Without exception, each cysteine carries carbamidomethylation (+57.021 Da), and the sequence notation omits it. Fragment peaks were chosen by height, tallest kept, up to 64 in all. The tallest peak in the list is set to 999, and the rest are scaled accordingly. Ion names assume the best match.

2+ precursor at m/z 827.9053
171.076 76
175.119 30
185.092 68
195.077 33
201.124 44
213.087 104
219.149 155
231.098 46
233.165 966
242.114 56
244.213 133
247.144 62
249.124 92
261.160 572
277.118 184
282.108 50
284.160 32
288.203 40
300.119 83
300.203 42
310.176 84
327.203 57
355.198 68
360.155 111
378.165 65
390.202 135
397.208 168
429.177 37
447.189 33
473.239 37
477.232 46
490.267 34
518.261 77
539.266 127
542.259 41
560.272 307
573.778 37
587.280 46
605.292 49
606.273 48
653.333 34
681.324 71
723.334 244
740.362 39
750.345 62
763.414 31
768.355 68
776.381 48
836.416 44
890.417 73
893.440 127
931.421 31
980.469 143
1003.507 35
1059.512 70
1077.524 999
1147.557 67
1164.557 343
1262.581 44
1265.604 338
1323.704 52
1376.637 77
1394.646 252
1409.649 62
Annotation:
ion	m/z
internal SP	185.092
internal ET-H2O	213.087
internal ET	231.098
a2+	233.165
internal PSG	242.114
internal FE-CO	249.124
b2+	261.160
internal FE	277.118
y2+	310.176
internal PSGL	355.198
internal FET-H2O	360.155
internal FET	378.165
b3+	390.202
y3+	397.208
b4-H2O+	473.239
internal PSGLY	518.261
y9++	539.266
y4-H2O+	542.259
y4+	560.272
y10-H2O++	573.778
internal PSGLYY	681.324
y5+	723.334
y6+	836.416
y7+	893.440
y8+	980.469
y9-H2O+	1059.512
y9+	1077.524
y10+	1164.557
y11+	1265.604
y12-H2O+	1376.637
y12+	1394.646
Candidate: LFETSPSGLYYSYK
Match probability: 99%
Mods: none
Elemental formula: C79H111N15O24
Theoretical neutral mass: 1653.7926 Da
Precursor mass error: +2.1 ppm
Cleavages seen: 11 of 13
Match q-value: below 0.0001
Protein: Proteasome alpha subunit, putative (EHI_086080, C4M363)
Residues: 143-156
Stretches of unproven order: L1-F2, Y13-K14

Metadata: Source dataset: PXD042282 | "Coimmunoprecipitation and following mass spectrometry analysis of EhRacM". The sample was prepared from Entamoeba histolytica HM-1:IMSS. Experimental condition: strain: HM-1:IMSS; material: trophozoites; genotype: HA-EhRacM overexpression; treatment: DSP crosslinking; medium: BIS medium; extract: anti-HA co-immunoprecipitation eluate. Protease used: trypsin. Data were collected on Orbitrap Fusion Lumos.